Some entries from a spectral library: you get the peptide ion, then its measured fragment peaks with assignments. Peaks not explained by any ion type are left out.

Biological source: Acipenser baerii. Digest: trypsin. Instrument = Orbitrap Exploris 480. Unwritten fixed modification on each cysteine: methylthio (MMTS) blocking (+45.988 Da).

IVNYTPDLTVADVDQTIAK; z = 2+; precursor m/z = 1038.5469
1. mass 129.101 rel 6 annotation y1-H2O
2. mass 147.113 rel 3 annotation y1
3. mass 218.149 rel 4 annotation y2
4. mass 250.119 rel 11 annotation int. NY-CO
5. mass 265.118 rel 3 annotation int. YT
6. mass 278.114 rel 15 annotation int. NY
7. mass 327.203 rel 29 annotation b3
8. mass 361.150 rel 11 annotation int. NYT-H2O
9. mass 379.161 rel 13 annotation int. NYT
10. mass 427.221 rel 4 annotation int. TPDL
11. mass 462.272 rel 9 annotation a4
12. mass 490.266 rel 7 annotation b4
13. mass 560.339 rel 9 annotation y5
14. mass 573.305 rel 5 annotation b5-H2O
15. mass 591.315 rel 7 annotation b5
16. mass 675.369 rel 11 annotation y6
17. mass 774.436 rel 11 annotation y7
18. mass 889.465 rel 11 annotation y8
19. mass 960.501 rel 23 annotation y9
20. mass 1059.568 rel 14 annotation y10
21. mass 1160.615 rel 18 annotation y11
22. mass 1467.774 rel 7 annotation y14-H2O
23. mass 1485.779 rel 100 annotation y14
Reliability: high

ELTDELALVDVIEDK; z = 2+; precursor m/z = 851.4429
1. mass 147.113 rel 10 annotation y1
2. mass 215.137 rel 70 annotation a2
3. mass 217.083 rel 24 annotation int. TD
4. mass 225.122 rel 14 annotation b2-H2O
5. mass 243.133 rel 29 annotation b2
6. mass 245.078 rel 21 annotation int. DE
7. mass 262.139 rel 20 annotation y2
8. mass 314.170 rel 10 annotation int. ELA
9. mass 326.171 rel 13 annotation b3-H2O
10. mass 346.124 rel 28 annotation int. TDE
11. mass 373.171 rel 19 annotation y3-H2O
12. mass 391.182 rel 22 annotation y3
13. mass 427.254 rel 13 annotation int. ELAL
14. mass 459.208 rel 17 annotation b4
15. mass 504.266 rel 31 annotation y4
16. mass 570.236 rel 20 annotation b5-H2O
17. mass 588.251 rel 11 annotation b5
18. mass 603.335 rel 26 annotation y5
19. mass 683.327 rel 15 annotation b6-H2O
20. mass 718.362 rel 49 annotation y6
21. mass 754.357 rel 10 annotation b7-H2O
22. mass 817.430 rel 53 annotation y7
23. mass 930.514 rel 66 annotation y8
24. mass 1001.551 rel 100 annotation y9
25. mass 1097.618 rel 25 annotation y10-NH3
26. mass 1114.635 rel 44 annotation y10
27. mass 1243.677 rel 18 annotation y11
28. mass 1358.704 rel 22 annotation y12
29. mass 1459.759 rel 26 annotation y13
Reliability: high